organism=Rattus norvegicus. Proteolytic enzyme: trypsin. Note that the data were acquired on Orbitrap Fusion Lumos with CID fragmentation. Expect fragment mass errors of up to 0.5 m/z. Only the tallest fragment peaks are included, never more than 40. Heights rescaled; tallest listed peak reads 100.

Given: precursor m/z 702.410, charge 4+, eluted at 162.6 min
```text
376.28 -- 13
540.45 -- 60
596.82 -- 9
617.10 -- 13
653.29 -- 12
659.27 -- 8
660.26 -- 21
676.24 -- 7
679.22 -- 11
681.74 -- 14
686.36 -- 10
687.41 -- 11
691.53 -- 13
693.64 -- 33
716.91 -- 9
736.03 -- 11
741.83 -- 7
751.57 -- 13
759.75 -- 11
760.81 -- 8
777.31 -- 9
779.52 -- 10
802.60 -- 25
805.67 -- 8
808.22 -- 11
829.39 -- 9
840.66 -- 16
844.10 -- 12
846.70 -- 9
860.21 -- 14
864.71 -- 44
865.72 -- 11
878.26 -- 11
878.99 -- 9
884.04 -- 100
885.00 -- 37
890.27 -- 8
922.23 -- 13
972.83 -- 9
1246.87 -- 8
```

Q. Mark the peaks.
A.
m/z 659.27: y6
m/z 829.39: y8
m/z 751.57: y12²⁺
m/z 808.22: y13²⁺
m/z 864.71: y14²⁺
m/z 922.23: y15²⁺
m/z 972.83: y16²⁺
m/z 805.67: y18³⁺
m/z 540.45: b5²⁺
m/z 596.82: b6²⁺
m/z 653.29: b7²⁺
m/z 660.26: b11³⁺
m/z 679.22: b12³⁺
m/z 716.91: b13³⁺
m/z 736.03: b14³⁺
m/z 759.75: b15³⁺
m/z 802.60: b16³⁺
m/z 840.66: b17³⁺
m/z 878.26: b18³⁺

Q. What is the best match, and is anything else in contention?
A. (+229.16)-YK(+229.16)ITDIIGK(+229.16)EEGLGAENLR
Confidence in the match: 0.99

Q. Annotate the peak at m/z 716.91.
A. That's b13³⁺ at m/z 716.91, in other words the first 13 residues (YKITDIIGKEEGL), charge 3+.

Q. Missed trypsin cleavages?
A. Total missed: 2 (after K2 and K9).

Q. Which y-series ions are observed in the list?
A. y6, y8, y12, y13, y14, y15, y16 and y18.